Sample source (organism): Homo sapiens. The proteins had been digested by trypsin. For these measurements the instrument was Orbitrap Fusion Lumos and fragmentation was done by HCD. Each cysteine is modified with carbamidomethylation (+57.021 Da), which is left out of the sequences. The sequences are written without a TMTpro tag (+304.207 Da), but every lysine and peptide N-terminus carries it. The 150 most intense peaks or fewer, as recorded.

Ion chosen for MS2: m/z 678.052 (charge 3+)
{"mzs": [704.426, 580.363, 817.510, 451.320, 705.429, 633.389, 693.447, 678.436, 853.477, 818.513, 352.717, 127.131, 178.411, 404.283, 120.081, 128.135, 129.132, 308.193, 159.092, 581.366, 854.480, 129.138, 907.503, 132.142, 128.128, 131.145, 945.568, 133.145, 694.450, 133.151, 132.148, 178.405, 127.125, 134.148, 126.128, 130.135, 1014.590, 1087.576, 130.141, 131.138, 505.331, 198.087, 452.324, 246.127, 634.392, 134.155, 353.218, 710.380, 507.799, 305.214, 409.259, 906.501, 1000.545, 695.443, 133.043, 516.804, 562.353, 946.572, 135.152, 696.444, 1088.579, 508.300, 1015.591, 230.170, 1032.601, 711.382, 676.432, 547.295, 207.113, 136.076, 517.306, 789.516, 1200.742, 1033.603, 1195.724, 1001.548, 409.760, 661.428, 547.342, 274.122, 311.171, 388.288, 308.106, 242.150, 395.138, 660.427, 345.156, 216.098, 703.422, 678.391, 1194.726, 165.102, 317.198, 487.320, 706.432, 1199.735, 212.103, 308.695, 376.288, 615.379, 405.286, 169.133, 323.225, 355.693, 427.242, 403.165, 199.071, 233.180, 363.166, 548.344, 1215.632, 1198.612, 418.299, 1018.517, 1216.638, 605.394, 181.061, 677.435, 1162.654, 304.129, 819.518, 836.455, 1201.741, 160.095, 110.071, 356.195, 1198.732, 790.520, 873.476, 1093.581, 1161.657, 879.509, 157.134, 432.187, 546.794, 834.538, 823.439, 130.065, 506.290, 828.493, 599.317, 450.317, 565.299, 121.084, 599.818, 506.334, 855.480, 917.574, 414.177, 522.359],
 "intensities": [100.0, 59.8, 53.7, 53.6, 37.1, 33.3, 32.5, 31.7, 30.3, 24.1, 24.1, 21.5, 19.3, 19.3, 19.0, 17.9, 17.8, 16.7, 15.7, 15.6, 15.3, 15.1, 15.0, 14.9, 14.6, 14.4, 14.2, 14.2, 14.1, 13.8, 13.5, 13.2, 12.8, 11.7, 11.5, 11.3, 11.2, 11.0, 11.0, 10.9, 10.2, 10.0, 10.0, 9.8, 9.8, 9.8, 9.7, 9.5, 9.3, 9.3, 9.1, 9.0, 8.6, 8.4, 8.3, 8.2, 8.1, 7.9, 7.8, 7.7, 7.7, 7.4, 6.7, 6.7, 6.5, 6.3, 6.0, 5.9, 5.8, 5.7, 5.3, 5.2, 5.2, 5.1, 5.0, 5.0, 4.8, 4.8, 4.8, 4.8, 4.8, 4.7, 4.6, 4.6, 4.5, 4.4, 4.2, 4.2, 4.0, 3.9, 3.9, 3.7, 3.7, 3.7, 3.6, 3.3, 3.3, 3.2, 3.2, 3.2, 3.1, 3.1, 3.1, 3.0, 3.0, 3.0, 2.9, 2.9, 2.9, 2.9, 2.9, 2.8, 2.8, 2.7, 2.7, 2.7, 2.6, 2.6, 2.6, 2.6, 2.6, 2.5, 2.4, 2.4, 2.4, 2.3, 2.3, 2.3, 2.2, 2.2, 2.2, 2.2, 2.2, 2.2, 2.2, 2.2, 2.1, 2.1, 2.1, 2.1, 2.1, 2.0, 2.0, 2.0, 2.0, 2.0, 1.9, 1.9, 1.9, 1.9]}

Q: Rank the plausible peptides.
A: VTQAIQSFCLEK [99%]

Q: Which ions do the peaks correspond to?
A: 451.320 (y1), 580.363 (y2), 693.447 (y3), 853.477 (y4), 427.242 (y4(2+)), 1000.545 (y5), 1087.576 (y6), 1215.632 (y7), 404.283 (b1), 505.331 (b2), 633.389 (b3), 704.426 (b4), 817.510 (b5), 945.568 (b6), 1032.601 (b7), 562.353 (y2-H2O), 836.455 (y4-NH3), 1198.612 (y7-NH3), 599.317 (y7-H2O(2+)), 487.320 (b2-H2O), 615.379 (b3-H2O), 1014.590 (b7-H2O), 1161.657 (b8-H2O), 376.288 (a1), 605.394 (a3), 676.432 (a4), 789.516 (a5), 917.574 (a6), 198.087 (int(QS-H2O)), 216.098 (int(QS)), 242.150 (int(IQ)), 246.127 (int(CL-CO)), 274.122 (int(CL)), 308.106 (int(FC)), 345.156 (int(QSF-H2O)), 363.166 (int(QSF)), 395.138 (int(SFC)), 403.165 (int(CLE)), 120.081 (imm(F)), 133.043 (imm(C(cam))), 305.214 (intact tag), 126.128 (reporter ion), 127.125 (reporter ion), 127.131 (reporter ion), 128.128 (reporter ion), 128.135 (reporter ion), 129.132 (reporter ion), 129.138 (reporter ion), 130.135 (reporter ion), 130.141 (reporter ion), 131.138 (reporter ion), 131.145 (reporter ion), 132.142 (reporter ion), 132.148 (reporter ion), 133.145 (reporter ion), 133.151 (reporter ion), 134.148 (reporter ion), 134.155 (reporter ion), 135.152 (reporter ion), 121.084 (imm(F) isotope), 405.286 (b1 isotope), 452.324 (y1 isotope), 506.334 (b2 isotope), 581.366 (y2 isotope), 599.818 (y7-H2O(2+) isotope), 634.392 (b3 isotope), 677.435 (a4 isotope), 694.450 (y3 isotope), 705.429 (b4 isotope), 706.432 (b4 2nd isotope), 790.520 (a5 isotope), 818.513 (b5 isotope), 819.518 (b5 2nd isotope), 854.480 (y4 isotope), 855.480 (y4 2nd isotope), 946.572 (b6 isotope), 1001.548 (y5 isotope), 1015.591 (b7-H2O isotope), 1033.603 (b7 isotope), 1088.579 (y6 isotope), 1162.654 (b8-H2O isotope), 1216.638 (y7 isotope)

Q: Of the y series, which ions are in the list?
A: y1, y2, y3, y4, y5, y6 and y7.